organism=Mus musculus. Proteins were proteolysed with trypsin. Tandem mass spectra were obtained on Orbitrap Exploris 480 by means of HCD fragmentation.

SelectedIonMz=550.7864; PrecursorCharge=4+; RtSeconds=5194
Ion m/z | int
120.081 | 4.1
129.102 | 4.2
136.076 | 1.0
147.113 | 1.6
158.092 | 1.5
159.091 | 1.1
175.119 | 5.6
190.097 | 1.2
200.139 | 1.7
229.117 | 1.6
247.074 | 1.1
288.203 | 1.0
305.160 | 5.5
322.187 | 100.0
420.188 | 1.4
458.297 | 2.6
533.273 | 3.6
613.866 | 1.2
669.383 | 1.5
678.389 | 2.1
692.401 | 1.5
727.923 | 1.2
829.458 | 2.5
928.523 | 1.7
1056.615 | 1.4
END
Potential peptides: {"NLEPEWAAAATEVKEQTKGK": "tentative, 60%"}
Peak assignments: 129.10: y1-H2O; 147.11: y1; 159.09: Imm-W; 200.14: a2
Likely interfering peptide: MDSTANEVEAVKVHSFPTLK [z=4] - 247.07: b2; 458.30: y4; 692.40: y6; 829.46: y7; 928.52: y8; 1056.62: y9